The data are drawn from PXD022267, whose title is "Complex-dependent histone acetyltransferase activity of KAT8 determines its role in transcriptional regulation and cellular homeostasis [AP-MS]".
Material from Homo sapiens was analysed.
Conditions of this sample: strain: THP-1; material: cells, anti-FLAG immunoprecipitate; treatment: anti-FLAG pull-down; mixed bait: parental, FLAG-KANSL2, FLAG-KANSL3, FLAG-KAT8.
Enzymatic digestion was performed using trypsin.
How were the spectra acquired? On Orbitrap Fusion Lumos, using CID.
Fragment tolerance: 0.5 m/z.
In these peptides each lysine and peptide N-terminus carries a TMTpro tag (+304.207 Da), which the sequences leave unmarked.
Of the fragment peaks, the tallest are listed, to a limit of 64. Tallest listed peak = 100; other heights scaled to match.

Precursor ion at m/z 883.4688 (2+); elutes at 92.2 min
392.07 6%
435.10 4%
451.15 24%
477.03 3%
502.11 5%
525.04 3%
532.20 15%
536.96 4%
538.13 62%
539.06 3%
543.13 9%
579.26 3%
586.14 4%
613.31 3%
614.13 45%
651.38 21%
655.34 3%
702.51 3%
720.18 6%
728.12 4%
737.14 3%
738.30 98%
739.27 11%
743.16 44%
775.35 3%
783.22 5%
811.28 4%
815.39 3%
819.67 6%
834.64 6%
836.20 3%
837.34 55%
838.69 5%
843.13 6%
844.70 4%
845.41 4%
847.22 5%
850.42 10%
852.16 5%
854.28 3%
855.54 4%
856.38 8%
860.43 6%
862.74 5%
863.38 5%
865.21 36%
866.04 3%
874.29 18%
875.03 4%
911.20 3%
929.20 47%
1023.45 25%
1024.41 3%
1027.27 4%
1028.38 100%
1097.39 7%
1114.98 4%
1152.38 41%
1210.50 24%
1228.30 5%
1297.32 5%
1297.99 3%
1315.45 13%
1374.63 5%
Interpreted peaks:
m/z 451.15: y1
m/z 538.13: y2
m/z 651.38: y3
m/z 738.30: y4
m/z 837.34: y5
m/z 1023.45: y6
m/z 1152.38: y7
m/z 1374.63: y9
m/z 392.07: b1
m/z 543.13: b2
m/z 614.13: b3
m/z 743.16: b4
m/z 929.20: b5
m/z 1028.38: b6
m/z 1228.30: b8
m/z 1315.45: b9
m/z 525.04: b2-H2O
m/z 911.20: b5-H2O
m/z 1097.39: b7-H2O
m/z 1210.50: b8-H2O
m/z 586.14: a3
m/z 874.29: precursor-H2O²⁺
m/z 539.06: y2+i
m/z 739.27: y4+i
m/z 1024.41: y6+i
Best hit: SC(triox)AEWVSLSK
Estimated confidence: highly likely
Lower-ranked matches: none found
Elemental formula: C64[13C]14H126N14[15N]4O25S; Precursor error: +1.0 ppm; Share of listed intensity explained: 76%; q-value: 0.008; Observed mass: 1764.923 Da; Order not shown by the fragments: none